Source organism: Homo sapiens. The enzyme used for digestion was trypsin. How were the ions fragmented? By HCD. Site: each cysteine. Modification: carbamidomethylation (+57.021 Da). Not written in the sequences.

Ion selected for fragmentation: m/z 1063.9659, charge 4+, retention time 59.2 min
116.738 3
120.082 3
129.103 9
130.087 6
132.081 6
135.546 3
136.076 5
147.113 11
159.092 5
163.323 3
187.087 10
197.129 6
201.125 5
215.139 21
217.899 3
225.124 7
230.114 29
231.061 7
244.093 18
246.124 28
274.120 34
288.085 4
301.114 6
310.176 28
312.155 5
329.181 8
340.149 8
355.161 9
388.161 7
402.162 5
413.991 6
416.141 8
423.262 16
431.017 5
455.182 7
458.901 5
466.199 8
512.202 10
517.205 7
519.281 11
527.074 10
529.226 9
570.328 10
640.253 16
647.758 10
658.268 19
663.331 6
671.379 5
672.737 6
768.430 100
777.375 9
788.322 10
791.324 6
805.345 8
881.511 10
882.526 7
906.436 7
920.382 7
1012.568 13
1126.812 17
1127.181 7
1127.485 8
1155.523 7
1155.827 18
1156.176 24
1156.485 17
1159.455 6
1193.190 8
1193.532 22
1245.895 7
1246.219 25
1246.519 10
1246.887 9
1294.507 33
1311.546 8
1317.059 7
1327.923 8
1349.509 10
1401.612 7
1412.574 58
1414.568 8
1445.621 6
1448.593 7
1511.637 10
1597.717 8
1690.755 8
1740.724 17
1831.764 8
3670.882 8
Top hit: SWNEGTLSGQSSESGIEEELHHESGQYQMEQNGSPTSSK picked at isotope +1
Probability correct: 0.45
Other possibilities: SWNEGTLSGQSSESGIEEELHHESGQYQ[+0.9840]MEQNGSPTSSK [0.05]
Observed mass: 4251.834 Da (M+1 peak)
Assigned peaks, assuming the first:
ion	m/z
y1-H2O	129.103
y1-NH3	130.087
imm(Y)	136.076
y1	147.113
imm(W)	159.092
a2	246.124
b2	274.120
b3	388.161
b4	517.205
y5	519.281
y7	663.331
y8	777.375
y17-H2O^2	920.382
y33^3	1193.190
y33^3 iso1	1193.532
y35^3	1245.895
y35^3 iso1	1246.219
y25^2	1401.612